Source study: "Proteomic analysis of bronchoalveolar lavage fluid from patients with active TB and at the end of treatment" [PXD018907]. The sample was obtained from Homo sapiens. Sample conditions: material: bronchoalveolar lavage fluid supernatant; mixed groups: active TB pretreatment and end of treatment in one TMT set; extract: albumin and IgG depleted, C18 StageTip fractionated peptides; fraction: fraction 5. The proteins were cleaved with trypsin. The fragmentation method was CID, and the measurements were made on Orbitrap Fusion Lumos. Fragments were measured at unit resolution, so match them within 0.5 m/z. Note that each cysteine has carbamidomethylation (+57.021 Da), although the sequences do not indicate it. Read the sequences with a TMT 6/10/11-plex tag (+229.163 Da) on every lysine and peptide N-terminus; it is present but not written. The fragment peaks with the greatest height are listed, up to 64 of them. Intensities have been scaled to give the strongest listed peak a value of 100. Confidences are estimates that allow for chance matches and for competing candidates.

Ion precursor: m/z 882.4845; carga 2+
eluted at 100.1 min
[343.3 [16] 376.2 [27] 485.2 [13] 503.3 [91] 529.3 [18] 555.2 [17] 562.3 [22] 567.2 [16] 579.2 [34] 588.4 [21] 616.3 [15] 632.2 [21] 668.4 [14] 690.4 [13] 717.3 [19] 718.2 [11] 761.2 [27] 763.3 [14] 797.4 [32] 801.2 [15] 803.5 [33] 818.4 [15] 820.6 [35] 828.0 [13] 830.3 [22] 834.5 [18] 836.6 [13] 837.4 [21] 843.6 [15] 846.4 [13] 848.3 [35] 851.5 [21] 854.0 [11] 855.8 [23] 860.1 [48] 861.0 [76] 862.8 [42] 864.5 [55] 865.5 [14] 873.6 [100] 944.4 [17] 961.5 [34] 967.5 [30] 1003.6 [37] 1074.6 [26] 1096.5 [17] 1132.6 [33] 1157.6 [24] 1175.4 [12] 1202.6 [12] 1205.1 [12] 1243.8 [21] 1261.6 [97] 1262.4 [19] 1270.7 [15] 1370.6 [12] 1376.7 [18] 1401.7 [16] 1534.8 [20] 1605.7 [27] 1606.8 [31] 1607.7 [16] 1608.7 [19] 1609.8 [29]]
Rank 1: GTDEESILTLLTSR [firm, 99%]
Molecular formula: C72[13C]4H131N18[15N]O28
Theoretical neutral mass: 1762.9515 Da
Protein match: Annexin A5 (ANXA5, P08758)
Position in protein: 32-45
Species: Homo sapiens
Neutral mass: 1762.954 Da
Specificity: one end was not made by the enzyme
Peaks accounted for:
873.6 → parent-H2O++
1261.6 → y11
503.3 → b3
1003.6 → y9
848.3 → b6
961.5 → b7
1132.6 → y10
803.5 → y7
761.2 → b5
1074.6 → b8
1157.6 → b9-H2O
830.3 → b6-H2O
632.2 → b4
1243.8 → y11-H2O
1376.7 → y12
1401.7 → b11
1270.7 → b10-H2O
690.4 → y6
485.2 → b3-H2O
1175.4 → b9